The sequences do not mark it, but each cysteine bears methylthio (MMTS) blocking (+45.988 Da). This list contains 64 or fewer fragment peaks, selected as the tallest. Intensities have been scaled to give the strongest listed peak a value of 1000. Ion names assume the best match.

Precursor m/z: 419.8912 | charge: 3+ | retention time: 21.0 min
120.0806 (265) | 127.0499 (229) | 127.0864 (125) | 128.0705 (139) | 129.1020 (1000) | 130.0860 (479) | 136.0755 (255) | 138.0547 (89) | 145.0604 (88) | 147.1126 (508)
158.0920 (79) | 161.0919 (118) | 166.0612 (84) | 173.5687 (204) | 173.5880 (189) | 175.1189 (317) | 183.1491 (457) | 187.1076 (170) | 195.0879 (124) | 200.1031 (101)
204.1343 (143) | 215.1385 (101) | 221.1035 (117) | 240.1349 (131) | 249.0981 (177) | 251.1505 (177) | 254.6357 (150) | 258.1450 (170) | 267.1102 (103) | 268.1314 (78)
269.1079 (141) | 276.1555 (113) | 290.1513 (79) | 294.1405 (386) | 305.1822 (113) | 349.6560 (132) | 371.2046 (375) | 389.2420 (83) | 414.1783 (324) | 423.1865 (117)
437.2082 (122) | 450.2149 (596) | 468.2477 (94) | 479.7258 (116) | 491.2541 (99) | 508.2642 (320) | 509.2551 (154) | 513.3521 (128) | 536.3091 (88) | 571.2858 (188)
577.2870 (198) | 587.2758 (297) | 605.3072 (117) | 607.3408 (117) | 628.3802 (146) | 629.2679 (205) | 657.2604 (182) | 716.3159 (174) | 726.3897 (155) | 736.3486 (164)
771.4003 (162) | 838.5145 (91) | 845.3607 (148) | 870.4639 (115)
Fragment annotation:
120.08	immonium F
129.10	y1-H2O+
130.09	y1-NH3+
147.11	y1+
258.15	y2-H2O+
276.16	y2+
389.24	y3+
508.26	y9++
536.31	y4+
607.34	y5+
Assignment: NKEHAAAFIEK (confidence 0.99)
Mods: none; Calculated mass: 1256.6513 Da; Precursor error: +0.3 ppm; Bond coverage: 6 of 10; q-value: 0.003; Protein: ABPA2 (Scgb1b2, O35176); Specificity: one end was not made by the enzyme

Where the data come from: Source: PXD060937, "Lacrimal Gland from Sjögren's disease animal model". Material from Mus musculus was analysed. Sample conditions: material: lacrimal gland; strain: BALB/c; health: healthy control; time: 38 weeks of age; extract: urea lysate, S-Trap tryptic digest. Proteins were digested with trypsin. Acquired on Orbitrap Fusion ETD with HCD.